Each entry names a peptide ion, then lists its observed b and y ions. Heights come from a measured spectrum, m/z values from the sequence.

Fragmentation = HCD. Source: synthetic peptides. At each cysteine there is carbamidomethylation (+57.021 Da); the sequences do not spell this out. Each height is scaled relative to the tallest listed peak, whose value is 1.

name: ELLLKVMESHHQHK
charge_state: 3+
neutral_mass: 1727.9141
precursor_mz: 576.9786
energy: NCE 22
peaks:
	(147.113) 0.33 y1
	(243.134) 0.53 b2
	(275.148) 0.07 y4++
	(356.218) 0.27 b3
	(387.194) 0.53 y6++
	(549.289) 0.20 y4
	(566.769) 0.47 y9++
	(590.823) 0.13 b10++
	(630.817) 0.60 y10++
	(659.353) 0.13 b11++
	(687.359) 0.67 y11++
	(723.382) 0.13 b12++
	(743.901) 1.00 y12++
	(791.912) 0.40 b13++
	(956.549) 0.13 b8

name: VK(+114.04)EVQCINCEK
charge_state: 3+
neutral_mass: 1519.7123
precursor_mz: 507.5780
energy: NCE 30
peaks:
	(147.113) 0.08 y1
	(276.155) 0.09 y2
	(285.666) 0.05 b4++
	(332.160) 0.02 y5++
	(342.214) 0.13 b2
	(349.695) 0.17 b5++
	(412.175) 0.03 y6++
	(429.711) 0.03 b6++
	(436.186) 0.19 y3
	(471.256) 0.31 b3
	(550.229) 1.00 y4
	(570.325) 0.38 b4
	(663.313) 0.42 y5
	(698.383) 0.23 b5
	(823.344) 0.37 y6
	(858.414) 0.10 b6

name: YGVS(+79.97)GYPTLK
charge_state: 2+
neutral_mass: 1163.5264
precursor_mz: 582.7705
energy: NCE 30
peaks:
	(147.113) 0.42 y1
	(221.092) 0.82 b2
	(260.197) 0.20 y2
	(320.160) 0.11 b3
	(423.194) 0.09 y7++
	(458.297) 1.00 y4
	(472.728) 0.11 y8++
	(501.239) 0.11 y9++
	(621.361) 0.11 y5
	(678.382) 0.51 y6
	(707.244) 0.09 b6
	(845.380) 0.81 y7
	(1001.470) 0.32 y9

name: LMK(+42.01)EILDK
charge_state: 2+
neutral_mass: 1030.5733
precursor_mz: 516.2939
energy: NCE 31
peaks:
	(147.113) 0.12 y1
	(245.132) 0.11 b2
	(262.140) 0.20 y2
	(375.224) 0.19 y3
	(394.232) 0.11 y6++
	(415.237) 0.13 b3
	(459.752) 0.32 y7++
	(488.308) 0.17 y4
	(544.280) 0.16 b4
	(617.350) 0.29 y5
	(657.364) 0.07 b5
	(770.448) 0.01 b6
	(787.456) 1.00 y6
	(918.496) 0.52 y7

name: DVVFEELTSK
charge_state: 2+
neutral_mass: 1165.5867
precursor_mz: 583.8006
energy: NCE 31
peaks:
	(147.113) 0.08 y1
	(215.103) 0.72 b2
	(234.145) 0.06 y2
	(314.171) 0.16 b3
	(335.193) 0.17 y3
	(427.219) 0.04 y7++
	(448.277) 0.11 y4
	(476.753) 0.02 y8++
	(577.319) 0.17 y5
	(706.362) 0.43 y6
	(853.430) 1.00 y7
	(952.499) 0.60 y8

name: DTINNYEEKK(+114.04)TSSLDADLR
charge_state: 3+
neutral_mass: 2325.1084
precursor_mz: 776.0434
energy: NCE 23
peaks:
	(175.119) 0.03 y1
	(217.082) 0.18 b2
	(288.203) 0.53 y2
	(330.166) 0.07 b3
	(444.209) 0.08 b4
	(474.267) 0.10 y4
	(558.252) 0.06 b5
	(589.294) 0.26 y5
	(610.318) 0.06 y10++
	(674.365) 0.10 y11++
	(675.320) 0.15 b10++
	(702.378) 0.15 y6
	(721.315) 0.07 b6
	(725.844) 0.18 b11++
	(738.886) 0.18 y12++
	(769.360) 0.16 b12++
	(789.410) 0.30 y7
	(803.408) 0.26 y13++
	(812.876) 0.09 b13++
	(869.418) 0.07 b14++
	(876.442) 0.44 y8
	(884.939) 0.37 y14++
	(926.932) 0.07 b15++
	(941.961) 0.39 y15++
	(962.450) 0.04 b16++
	(977.490) 0.25 y9
	(979.400) 0.04 b8
	(998.982) 1.00 y16++
	(1019.964) 0.48 b17++
	(1055.524) 0.23 y17++

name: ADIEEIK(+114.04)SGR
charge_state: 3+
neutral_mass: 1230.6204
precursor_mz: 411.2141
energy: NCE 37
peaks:
	(175.119) 0.20 y1
	(187.071) 0.20 b2
	(232.140) 0.19 y2
	(281.159) 0.03 y4++
	(300.155) 0.04 b3
	(319.172) 1.00 y3
	(337.701) 0.04 y5++
	(558.241) 0.02 b5
	(561.310) 0.56 y4
	(674.394) 0.41 y5
	(803.437) 0.47 y6
	(932.480) 0.44 y7

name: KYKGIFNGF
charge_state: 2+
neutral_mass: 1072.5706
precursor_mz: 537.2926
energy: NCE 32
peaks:
	(166.086) 1.00 y1
	(223.108) 0.61 y2
	(292.166) 0.20 b2
	(337.151) 0.12 y3
	(369.221) 0.05 b6++
	(420.261) 0.14 b3
	(426.242) 0.05 b7++
	(454.753) 0.08 b8++
	(477.282) 0.08 b4
	(484.219) 0.05 y4
	(590.366) 0.33 b5
	(654.325) 0.03 y6
	(737.434) 0.38 b6
	(782.420) 0.24 y7
	(851.477) 0.20 b7
	(908.499) 0.20 b8
	(945.483) 0.27 y8

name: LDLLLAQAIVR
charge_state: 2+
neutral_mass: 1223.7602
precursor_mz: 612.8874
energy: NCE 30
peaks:
	(175.119) 0.09 y1
	(229.118) 0.27 b2
	(274.187) 0.10 y2
	(342.202) 0.85 b3
	(385.748) 0.01 y7++
	(387.271) 0.08 y3
	(455.286) 0.30 b4
	(458.309) 0.18 y4
	(568.370) 0.08 b5
	(586.367) 0.30 y5
	(639.408) 0.03 b6
	(657.404) 0.97 y6
	(767.466) 0.01 b7
	(770.488) 1.00 y7
	(838.503) 0.01 b8
	(883.572) 0.31 y8
	(996.656) 0.07 y9
	(1111.683) 0.05 y10

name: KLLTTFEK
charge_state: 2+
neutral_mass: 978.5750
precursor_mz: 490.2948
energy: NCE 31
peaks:
	(147.113) 0.20 y1
	(242.186) 0.09 b2
	(276.155) 0.15 y2
	(355.270) 0.07 b3
	(417.242) 0.01 b7++
	(423.224) 0.16 y3
	(456.318) 0.01 b4
	(524.271) 0.18 y4
	(557.366) 0.04 b5
	(625.319) 0.38 y5
	(704.434) 0.04 b6
	(738.403) 1.00 y6
	(833.477) 0.11 b7
	(851.487) 0.76 y7

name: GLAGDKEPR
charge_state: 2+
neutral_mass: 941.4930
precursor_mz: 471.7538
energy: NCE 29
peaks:
	(171.113) 0.51 b2
	(175.119) 0.10 y1
	(242.150) 0.09 b3
	(265.158) 0.03 y4++
	(272.172) 0.46 y2
	(299.171) 0.03 b4
	(322.672) 0.09 y5++
	(351.182) 0.29 y6++
	(386.701) 1.00 y7++
	(401.214) 0.09 y3
	(414.198) 0.02 b5
	(443.243) 0.17 y8++
	(529.309) 0.32 y4
	(644.336) 0.24 y5
	(671.336) 0.18 b7
	(701.358) 0.48 y6
	(772.395) 0.74 y7

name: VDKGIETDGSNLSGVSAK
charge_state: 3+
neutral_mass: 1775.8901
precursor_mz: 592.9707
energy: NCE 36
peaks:
	(147.113) 0.19 y1
	(215.103) 0.06 b2
	(218.150) 0.18 y2
	(274.656) 0.01 y6++
	(305.182) 0.48 y3
	(321.676) 0.01 b6++
	(343.198) 0.05 b3
	(400.219) 0.10 b4
	(404.250) 0.09 y4
	(429.714) 0.02 b8++
	(461.272) 0.43 y5
	(513.303) 0.12 b5
	(548.304) 1.00 y6
	(642.346) 0.10 b6
	(661.388) 0.30 y7
	(743.393) 0.05 b7
	(775.431) 0.16 y8
	(858.420) 0.05 b8
	(862.463) 0.04 y9
	(915.442) 0.04 b9
	(919.484) 0.07 y10
	(1002.474) 0.04 b10
	(1034.511) 0.04 y11
	(1116.517) 0.09 b11
	(1135.559) 0.01 y12

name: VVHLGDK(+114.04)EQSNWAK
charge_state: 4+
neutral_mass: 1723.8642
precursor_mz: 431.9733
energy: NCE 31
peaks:
	(147.113) 0.60 y1
	(199.144) 0.09 b2
	(202.618) 0.05 y3++
	(218.150) 0.61 y2
	(311.171) 0.08 b6++
	(331.510) 0.04 b8+++
	(336.203) 0.60 b3
	(404.229) 0.70 y3
	(441.221) 0.04 b11+++
	(449.287) 0.15 b4
	(496.762) 0.08 b8++
	(506.309) 0.05 b5
	(509.583) 0.06 y12+++
	(518.272) 0.60 y4
	(542.606) 0.08 y13+++
	(552.775) 0.09 y8++
	(560.791) 0.04 b9++
	(604.307) 0.07 b10++
	(605.304) 1.00 y5
	(610.289) 0.06 y9++
	(621.336) 0.22 b6
	(695.341) 0.12 y11++
	(733.363) 0.33 y6
	(862.405) 0.18 y7